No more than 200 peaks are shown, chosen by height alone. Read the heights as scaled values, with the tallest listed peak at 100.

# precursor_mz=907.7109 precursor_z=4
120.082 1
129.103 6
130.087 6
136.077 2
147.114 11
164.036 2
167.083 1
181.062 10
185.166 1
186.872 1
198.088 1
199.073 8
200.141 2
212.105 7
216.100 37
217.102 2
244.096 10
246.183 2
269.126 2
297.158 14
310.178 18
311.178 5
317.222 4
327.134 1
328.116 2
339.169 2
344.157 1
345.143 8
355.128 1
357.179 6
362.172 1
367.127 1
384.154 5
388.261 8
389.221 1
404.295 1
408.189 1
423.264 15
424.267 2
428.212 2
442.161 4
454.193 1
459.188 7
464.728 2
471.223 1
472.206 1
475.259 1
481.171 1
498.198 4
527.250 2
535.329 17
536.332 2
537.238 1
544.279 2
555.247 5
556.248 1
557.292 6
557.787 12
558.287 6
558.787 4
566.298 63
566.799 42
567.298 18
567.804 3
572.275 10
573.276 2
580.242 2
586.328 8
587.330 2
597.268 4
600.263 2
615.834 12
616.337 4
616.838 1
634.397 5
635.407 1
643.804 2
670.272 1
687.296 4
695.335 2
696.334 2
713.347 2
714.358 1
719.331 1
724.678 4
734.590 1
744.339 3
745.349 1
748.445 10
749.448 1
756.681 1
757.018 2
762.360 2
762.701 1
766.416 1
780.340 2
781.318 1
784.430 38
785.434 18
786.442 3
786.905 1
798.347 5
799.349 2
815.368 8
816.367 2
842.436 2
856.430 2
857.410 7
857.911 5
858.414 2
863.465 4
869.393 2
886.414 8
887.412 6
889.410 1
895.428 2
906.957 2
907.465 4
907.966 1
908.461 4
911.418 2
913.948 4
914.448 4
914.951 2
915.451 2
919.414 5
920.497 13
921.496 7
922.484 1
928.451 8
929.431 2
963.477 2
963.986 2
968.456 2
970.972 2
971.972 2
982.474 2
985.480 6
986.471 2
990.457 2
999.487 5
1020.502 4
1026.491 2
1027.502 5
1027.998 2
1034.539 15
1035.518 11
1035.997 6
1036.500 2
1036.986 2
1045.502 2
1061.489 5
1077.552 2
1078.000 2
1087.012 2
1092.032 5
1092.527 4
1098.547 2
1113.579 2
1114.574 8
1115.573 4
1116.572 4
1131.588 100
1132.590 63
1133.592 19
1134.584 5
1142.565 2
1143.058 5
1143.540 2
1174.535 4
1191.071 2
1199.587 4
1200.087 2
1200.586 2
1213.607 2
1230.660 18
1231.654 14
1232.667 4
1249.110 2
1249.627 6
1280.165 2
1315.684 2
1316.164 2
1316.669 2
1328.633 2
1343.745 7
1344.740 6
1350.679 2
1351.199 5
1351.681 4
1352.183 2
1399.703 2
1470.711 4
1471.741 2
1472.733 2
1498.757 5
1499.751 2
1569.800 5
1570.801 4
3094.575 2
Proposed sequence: [Acetyl]-DSPDELPVYVGINEAKKNC[Carbamidomethyl]IIVPNGDNVFAAVK - 90%
Mods: acetylation on the N-terminus and carbamidomethylation on C19 | Chemical formula: C161H255N41O52S | Calculated mass: 3626.8290 Da | Cleavages seen: 15 of 32 | From protein: Putative histone PARylation factor 1-like (A8MVJ9) | Residues: 135-167 | Neutral mass: 3626.814 Da | Order not shown by the fragments: D1-V8, Y9-C19
Peak labels: 147.114 y1, 246.183 y2, 317.222 y3, 388.261 y4, 535.329 y5, 634.397 y6, 748.445 y7, 863.465 y8, 920.497 y9, 1034.539 y10, 1131.588 y11, 566.298 y11^2, 1230.660 y12, 615.834 y12^2, 1343.745 y13, 895.428 b8, 724.678 b19^3, 1143.058 b20^2, 922.484 b25^3, 129.103 y1-H2O, 130.087 y1-NH3, 1113.579 y11-H2O, 1114.574 y11-NH3, 557.292 y11-H2O^2, 557.787 y11-NH3^2, 1078.000 b19-NH3^2, 200.141 internal-AK, 212.105 internal-PN, 216.100 internal-NE-CO, 244.096 internal-NE, 269.126 internal-PNG, 339.169 internal-INE-H2O, 357.179 internal-INE, 384.154 internal-PNGD, 389.221 internal-VFAA, 498.198 internal-PNGDN, 597.268 internal-PNGDNV, 120.082 immonium F, 136.077 immonium Y, 217.102 internal-NE-CO 13C, 536.332 y5 13C, 558.287 y11-NH3^2 13C, 558.787 y11-NH3^2 13C2, 566.799 y11^2 13C, 567.298 y11^2 13C2, 567.804 y11^2 13C3, 616.337 y12^2 13C, 616.838 y12^2 13C2, 635.407 y6 13C, 749.448 y7 13C, 921.496 y9 13C, 1115.573 y11-NH3 13C, 1116.572 y11-NH3 13C2, 1132.590 y11 13C, 1133.592 y11 13C2, 1231.654 y12 13C, 1232.667 y12 13C2, 1344.740 y13 13C

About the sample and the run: This sample is of Homo sapiens origin. For digestion, trypsin was used. Fragmentation: HCD.